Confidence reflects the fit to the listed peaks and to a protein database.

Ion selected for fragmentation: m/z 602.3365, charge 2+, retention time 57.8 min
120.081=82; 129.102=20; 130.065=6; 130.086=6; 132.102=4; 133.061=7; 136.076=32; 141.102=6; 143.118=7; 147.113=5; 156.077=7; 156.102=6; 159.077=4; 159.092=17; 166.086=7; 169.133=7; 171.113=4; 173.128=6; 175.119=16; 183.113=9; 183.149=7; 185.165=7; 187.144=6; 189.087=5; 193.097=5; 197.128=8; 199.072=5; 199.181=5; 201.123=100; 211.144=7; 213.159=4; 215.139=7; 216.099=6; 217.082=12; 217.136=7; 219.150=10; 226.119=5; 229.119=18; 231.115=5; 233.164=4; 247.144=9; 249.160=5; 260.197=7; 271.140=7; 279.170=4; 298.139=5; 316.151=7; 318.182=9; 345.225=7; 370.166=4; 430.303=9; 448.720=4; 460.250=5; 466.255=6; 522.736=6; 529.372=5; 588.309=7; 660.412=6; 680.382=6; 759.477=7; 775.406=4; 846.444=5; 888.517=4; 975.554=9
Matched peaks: y1 +K (147.11); y2 +L (260.20); y4 +GI (430.30); y5 +V (529.37); y6 +M (660.41); y7 +V (759.48); y8 +E (888.52); y9 +S (975.55); b2 +DI (229.12); b3 +S (316.15); y1-18 (129.10); y1-17 (130.09); b3-18 (298.14); a2 (201.12)
Best match: DISEVMVGILK
Reliability: 99%
Mods: none; Precursor error: +0.3 ppm; Share of listed intensity explained: 32%; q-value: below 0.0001; From protein: Retinol dehydrogenase 14 (Rdh14, Q9ERI6); Neutral mass: 1202.658 Da; Termini: one end was not made by the enzyme

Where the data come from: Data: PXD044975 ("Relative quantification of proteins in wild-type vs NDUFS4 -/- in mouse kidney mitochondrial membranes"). Taxonomy: Mus musculus. Sample conditions: material: kidney mitochondrial membranes; genotype: wild type; health: healthy; time: age 4-5 weeks. The digesting enzyme was trypsin. Run on Q Exactive HF, fragmented with HCD.